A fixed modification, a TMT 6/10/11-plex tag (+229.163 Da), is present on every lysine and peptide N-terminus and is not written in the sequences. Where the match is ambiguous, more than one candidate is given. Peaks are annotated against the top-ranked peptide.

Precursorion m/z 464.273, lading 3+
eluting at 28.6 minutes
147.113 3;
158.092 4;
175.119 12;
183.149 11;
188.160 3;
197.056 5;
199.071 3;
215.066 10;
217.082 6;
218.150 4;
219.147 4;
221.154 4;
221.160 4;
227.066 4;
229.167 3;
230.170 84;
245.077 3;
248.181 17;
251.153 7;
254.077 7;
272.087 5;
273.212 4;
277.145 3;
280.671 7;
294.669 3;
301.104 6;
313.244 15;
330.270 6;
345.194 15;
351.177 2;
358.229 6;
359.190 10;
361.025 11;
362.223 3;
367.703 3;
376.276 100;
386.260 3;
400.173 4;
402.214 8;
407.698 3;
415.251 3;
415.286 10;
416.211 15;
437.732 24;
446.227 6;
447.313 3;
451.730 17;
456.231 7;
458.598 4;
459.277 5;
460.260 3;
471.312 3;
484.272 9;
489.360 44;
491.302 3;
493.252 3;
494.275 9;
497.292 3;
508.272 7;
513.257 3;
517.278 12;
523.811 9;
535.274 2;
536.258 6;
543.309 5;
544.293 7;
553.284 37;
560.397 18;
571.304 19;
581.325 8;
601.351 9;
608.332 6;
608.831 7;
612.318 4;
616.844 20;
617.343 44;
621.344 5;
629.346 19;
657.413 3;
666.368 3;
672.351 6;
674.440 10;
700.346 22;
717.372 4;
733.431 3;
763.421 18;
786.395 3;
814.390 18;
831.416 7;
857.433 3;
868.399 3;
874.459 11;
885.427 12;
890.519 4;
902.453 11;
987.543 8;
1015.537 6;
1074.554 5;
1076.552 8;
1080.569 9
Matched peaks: intact tag at 230.17 | b2 2+ at 251.15 | b3 2+ at 294.67 | b1 at 345.19 | b4 2+ at 359.19 | y1 at 376.28 | b5-NH3 2+ at 407.70 | b5 2+ at 416.21 | b6 2+ at 451.73 | prec-NH3 3+ at 458.60 | b2-NH3 at 484.27 | y2 at 489.36 | b7 2+ at 508.27 | y7 2+ at 523.81 | y3 at 560.40 | b3-NH3 at 571.30 | y4-NH3 at 657.41 | y4 at 674.44 | b4-NH3 at 700.35 | b4 at 717.37 | b5-NH3 at 814.39 | b5 at 831.42 | a6 at 874.46 | b6-NH3 at 885.43 | y6 at 890.52 | b6 at 902.45 | a7 at 987.54 | b7 at 1015.54
Leading candidate: DRSENAIK [near certain]
Calculated mass: 1389.7982 Da; Share of listed intensity explained: 48%; Bond coverage: 7 of 7; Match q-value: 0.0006; Residues the ladder does not order: none

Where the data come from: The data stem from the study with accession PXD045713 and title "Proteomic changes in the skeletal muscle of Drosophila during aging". Derived from Drosophila melanogaster. Sample details: run type: fraction series; strain: w1118; material: thorax (skeletal muscle), male; mixed conditions: age 1 week and 8 weeks; fraction: 7. Digested with trypsin. Mass spectrometer: Orbitrap Fusion. Fragmentation method: HCD.